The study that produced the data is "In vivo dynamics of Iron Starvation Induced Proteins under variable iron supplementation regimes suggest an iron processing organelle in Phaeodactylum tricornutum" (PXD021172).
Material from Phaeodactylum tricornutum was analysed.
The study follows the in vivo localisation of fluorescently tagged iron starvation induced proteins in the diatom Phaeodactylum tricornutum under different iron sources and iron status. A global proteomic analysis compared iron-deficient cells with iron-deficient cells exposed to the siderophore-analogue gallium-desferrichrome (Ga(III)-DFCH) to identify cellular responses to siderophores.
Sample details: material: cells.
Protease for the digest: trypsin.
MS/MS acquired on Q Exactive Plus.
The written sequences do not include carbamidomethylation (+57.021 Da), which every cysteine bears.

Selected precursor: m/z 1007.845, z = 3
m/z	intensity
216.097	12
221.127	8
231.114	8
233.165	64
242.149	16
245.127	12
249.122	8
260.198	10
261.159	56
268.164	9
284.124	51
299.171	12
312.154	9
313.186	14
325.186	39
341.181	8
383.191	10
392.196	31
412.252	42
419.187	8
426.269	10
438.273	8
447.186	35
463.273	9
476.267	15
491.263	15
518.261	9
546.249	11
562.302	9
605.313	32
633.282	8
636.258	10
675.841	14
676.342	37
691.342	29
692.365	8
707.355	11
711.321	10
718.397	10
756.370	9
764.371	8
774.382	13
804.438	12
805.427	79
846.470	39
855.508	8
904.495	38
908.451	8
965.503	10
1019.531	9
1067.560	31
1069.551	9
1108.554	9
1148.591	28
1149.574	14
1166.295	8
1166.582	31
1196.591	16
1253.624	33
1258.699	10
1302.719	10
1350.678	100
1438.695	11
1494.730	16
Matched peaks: 260.20 = y2 +IK; 476.27 = y4 +DT; 605.31 = y5 +E; 718.40 = y6 +L; 805.43 = y7 +S; 904.50 = y8 +V; 1067.56 = y9 +Y; 1196.59 = y10 +E; 1253.62 = y11 +G; 1350.68 = y12 +P; 675.84 = y12(2+); 1494.73 = y14 +GS; 261.16 = b2 +FL; 1166.58 = b10; 1019.53 = b9-H2O; 233.17 = a2; 216.10 = internal-SQ; 221.13 = internal-FT-CO; 231.11 = internal-FT-H2O; 245.13 = internal-PF; 249.12 = internal-FT; 284.12 = internal-PGE; 392.20 = internal-PFF; 447.19 = internal-PGEY; 491.26 = internal-PFFV; 562.30 = internal-PFFVA; 691.34 = internal-PFFVAE
Assignment: FLSQPFFVAEIFTGSPGEYVSLEDTIK
Assignment confidence: 0.99
Monoisotopic mass: 3020.5059 Da
Share of listed intensity explained: 60%
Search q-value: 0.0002
Protein's organism: Phaeodactylum tricornutum
Neutral mass: 3020.513 Da
Residues the ladder does not order: F1-L2, S3-E10, I11-T13, G14-S15, D24-T25, I26-K27